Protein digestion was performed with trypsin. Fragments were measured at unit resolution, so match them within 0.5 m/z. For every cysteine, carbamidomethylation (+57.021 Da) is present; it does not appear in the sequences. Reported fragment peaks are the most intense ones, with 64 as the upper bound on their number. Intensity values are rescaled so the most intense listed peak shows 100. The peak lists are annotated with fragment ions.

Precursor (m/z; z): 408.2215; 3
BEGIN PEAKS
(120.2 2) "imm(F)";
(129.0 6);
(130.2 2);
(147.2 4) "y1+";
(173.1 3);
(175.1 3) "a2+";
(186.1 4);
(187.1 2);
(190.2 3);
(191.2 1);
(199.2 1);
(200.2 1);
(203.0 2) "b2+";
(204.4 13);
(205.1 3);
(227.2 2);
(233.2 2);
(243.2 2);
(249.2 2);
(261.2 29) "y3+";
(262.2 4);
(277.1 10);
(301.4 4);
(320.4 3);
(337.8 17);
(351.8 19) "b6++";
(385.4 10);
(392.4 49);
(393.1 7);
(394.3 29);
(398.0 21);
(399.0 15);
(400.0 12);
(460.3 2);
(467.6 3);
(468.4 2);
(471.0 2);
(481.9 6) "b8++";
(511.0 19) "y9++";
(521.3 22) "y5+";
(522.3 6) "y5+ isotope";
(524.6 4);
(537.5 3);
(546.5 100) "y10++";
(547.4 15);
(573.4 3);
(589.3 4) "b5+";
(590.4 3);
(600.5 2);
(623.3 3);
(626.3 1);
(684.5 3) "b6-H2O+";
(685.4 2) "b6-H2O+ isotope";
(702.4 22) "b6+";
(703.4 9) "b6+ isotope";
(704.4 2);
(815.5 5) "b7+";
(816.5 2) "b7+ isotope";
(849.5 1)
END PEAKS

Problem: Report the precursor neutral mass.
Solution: Take the m/z, subtract 1.00728, multiply what remains by 3, and you get 1221.643 Da.

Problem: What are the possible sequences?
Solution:
#1 MAKEELLFGGK, probability 0.99

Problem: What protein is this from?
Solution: Hexokinase-2 (HK2, P52789, Homo sapiens), residues 313 to 323.